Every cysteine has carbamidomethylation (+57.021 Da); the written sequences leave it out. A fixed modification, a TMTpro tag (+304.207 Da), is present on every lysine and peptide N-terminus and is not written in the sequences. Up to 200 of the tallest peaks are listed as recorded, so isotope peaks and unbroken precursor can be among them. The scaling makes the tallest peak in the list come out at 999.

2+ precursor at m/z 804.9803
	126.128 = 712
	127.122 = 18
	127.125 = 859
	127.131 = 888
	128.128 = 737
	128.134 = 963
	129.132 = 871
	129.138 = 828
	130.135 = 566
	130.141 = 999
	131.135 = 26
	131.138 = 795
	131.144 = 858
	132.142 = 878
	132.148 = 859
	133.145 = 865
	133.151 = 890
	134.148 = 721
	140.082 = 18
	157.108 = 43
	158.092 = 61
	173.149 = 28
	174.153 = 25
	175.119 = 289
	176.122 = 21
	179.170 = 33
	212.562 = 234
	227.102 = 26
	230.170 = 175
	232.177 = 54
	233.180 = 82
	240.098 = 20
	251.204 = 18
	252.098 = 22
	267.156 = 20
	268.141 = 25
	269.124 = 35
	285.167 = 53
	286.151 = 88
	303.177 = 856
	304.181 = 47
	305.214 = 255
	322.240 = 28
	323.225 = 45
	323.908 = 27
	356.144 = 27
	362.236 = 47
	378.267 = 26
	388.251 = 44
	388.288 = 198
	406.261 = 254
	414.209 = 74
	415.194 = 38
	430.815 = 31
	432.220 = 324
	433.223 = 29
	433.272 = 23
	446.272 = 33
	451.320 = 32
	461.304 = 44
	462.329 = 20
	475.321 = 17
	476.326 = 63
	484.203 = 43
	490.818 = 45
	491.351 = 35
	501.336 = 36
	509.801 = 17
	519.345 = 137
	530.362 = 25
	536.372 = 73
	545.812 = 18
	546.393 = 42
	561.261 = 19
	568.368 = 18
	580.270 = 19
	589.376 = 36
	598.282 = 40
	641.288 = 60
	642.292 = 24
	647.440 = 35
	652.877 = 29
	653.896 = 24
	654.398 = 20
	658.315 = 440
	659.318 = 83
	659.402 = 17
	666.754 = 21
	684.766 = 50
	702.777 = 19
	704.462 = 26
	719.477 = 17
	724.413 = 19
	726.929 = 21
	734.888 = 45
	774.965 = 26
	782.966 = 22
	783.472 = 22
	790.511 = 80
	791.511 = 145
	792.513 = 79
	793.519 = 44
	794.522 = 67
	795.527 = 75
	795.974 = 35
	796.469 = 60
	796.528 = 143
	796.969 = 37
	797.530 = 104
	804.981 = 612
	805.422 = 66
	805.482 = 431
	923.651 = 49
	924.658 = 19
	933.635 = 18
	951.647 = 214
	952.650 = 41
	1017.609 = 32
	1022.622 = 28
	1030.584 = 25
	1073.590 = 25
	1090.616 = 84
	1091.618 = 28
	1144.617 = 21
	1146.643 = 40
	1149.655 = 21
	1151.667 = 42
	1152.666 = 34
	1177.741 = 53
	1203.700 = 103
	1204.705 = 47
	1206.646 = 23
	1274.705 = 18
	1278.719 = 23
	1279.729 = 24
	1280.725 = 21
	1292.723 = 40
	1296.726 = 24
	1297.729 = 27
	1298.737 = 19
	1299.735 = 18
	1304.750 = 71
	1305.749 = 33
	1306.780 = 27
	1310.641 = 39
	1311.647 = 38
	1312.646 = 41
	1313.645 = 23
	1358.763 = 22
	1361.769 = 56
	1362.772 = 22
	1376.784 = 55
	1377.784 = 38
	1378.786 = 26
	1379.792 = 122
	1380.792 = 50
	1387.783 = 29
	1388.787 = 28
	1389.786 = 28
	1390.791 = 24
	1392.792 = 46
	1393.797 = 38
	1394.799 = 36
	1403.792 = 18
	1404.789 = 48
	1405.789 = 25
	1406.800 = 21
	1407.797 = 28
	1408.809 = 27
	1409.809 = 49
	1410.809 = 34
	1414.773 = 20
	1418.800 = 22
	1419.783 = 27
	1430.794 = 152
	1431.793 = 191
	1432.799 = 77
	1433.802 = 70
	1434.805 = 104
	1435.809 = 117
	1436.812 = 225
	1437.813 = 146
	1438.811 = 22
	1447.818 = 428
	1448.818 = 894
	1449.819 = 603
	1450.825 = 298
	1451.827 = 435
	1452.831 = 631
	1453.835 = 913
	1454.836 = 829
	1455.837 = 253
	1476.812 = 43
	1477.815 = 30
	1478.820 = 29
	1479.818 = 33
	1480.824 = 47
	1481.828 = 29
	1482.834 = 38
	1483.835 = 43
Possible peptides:
1) TLKPEEQR (0.99)
Mods: only the fixed ones
Monoisotopic mass: 1607.9492 Da
Matched intensity: 62%
Cleavages seen: 7 of 7
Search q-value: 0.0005
Measured neutral mass: 1607.946 Da
Order not fixed by the main ion series: none
Peak annotations: 130.141 -> tag reporter; 128.134 -> tag reporter; 133.151 -> tag reporter; 127.131 -> tag reporter; 132.142 -> tag reporter; 129.132 -> tag reporter; 133.145 -> tag reporter; 132.148 -> tag reporter; 127.125 -> tag reporter; 131.144 -> tag reporter; 303.177 -> y2; 129.138 -> tag reporter; 131.138 -> tag reporter; 128.128 -> tag reporter; 134.148 -> tag reporter; 126.128 -> tag reporter; 804.981 -> parent^2; 130.135 -> tag reporter; 658.315 -> y5; 805.482 -> parent^2 isotope; 432.220 -> y3; 175.119 -> y1; 305.214 -> cleaved tag; 406.261 -> b1; 951.647 -> b3; 519.345 -> b2; 1203.700 -> y7; 286.151 -> y2-NH3; 1090.616 -> y6; 659.318 -> y5 isotope; 414.209 -> y3-H2O; 158.092 -> y1-NH3; 641.288 -> y5-NH3; 796.469 -> parent-NH3^2; 285.167 -> y2-H2O; 1177.741 -> b5; 923.651 -> a3; 1204.705 -> y7 isotope; 304.181 -> y2 isotope; 157.108 -> y1-H2O; 484.203 -> int. PEEQ; 952.650 -> b3 isotope; 415.194 -> y3-NH3; 796.969 -> parent-NH3^2 isotope; 589.376 -> b5^2; 501.336 -> b2-H2O; 491.351 -> a2; 795.974 -> parent-H2O^2; 433.223 -> y3 isotope; 1091.618 -> y6 isotope; 356.144 -> int. PEE; 1306.780 -> b6; 131.135 -> tag reporter; 378.267 -> a1; 1073.590 -> y6-NH3; 642.292 -> y5-NH3 isotope; 653.896 -> b6^2; 176.122 -> y1 isotope; 654.398 -> b6^2 isotope; 924.658 -> a3 isotope; 561.261 -> y4; 933.635 -> b3-H2O; 545.812 -> y6^2; 127.122 -> tag reporter; 659.402 -> int. KPE

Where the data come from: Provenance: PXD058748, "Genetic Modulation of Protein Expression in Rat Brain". Species: Rattus norvegicus. The sample: material: whole brain. Enzyme: trypsin. Spectra were recorded on Orbitrap Fusion using HCD fragmentation.